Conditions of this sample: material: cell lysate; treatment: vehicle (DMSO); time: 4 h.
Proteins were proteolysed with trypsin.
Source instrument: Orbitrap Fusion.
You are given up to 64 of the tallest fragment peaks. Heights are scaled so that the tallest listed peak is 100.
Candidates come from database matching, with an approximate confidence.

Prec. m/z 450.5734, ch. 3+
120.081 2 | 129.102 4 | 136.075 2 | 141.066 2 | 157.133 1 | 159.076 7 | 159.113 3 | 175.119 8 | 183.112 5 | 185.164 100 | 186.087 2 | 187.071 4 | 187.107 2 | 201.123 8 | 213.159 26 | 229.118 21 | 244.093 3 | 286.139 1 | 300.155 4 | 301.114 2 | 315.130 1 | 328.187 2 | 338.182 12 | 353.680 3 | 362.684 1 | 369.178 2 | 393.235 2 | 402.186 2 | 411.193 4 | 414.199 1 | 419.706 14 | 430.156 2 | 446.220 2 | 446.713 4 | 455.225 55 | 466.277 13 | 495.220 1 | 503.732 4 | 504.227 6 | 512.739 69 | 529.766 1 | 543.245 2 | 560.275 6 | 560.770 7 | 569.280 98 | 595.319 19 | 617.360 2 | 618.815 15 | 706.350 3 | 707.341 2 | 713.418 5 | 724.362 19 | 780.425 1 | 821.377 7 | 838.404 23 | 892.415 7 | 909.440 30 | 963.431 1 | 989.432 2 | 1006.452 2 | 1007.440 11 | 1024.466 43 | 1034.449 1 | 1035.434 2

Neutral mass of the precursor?
Result 1348.698 Da; calc: (m/z − 1.00728) × 3.

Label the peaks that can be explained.
175.12 (y1); 338.18 (y2); 466.28 (y3); 595.32 (y4); 724.36 (y5); 362.68 (y5(2+)); 838.40 (y6); 419.71 (y6(2+)); 909.44 (y7); 455.23 (y7(2+)); 1024.47 (y8); 512.74 (y8(2+)); 569.28 (y9(2+)); 618.82 (y10(2+)); 213.16 (b2); 706.35 (y5-H2O); 707.34 (y5-NH3); 353.68 (y5-H2O(2+)); 821.38 (y6-NH3); 411.19 (y6-NH3(2+)); 892.42 (y7-NH3); 446.22 (y7-H2O(2+)); 446.71 (y7-NH3(2+)); 1006.45 (y8-H2O); 1007.44 (y8-NH3); 503.73 (y8-H2O(2+)); 504.23 (y8-NH3(2+)); 560.28 (y9-H2O(2+)); 560.77 (y9-NH3(2+)); 185.16 (a2); 159.08 (int(DA-CO)); 186.09 (int(AN)); 187.07 (int(DA)); 201.12 (int(ID-CO)); 229.12 (int(ID)); 244.09 (int(NE)); 300.16 (int(IDA)); 301.11 (int(DAN)); 315.13 (int(ANE)); 328.19 (int(VID)); 414.20 (int(IDAN)); 430.16 (int(DANE)); 136.08 (Y immonium)

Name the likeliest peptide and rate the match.
  LVIDANEEKYR [firm]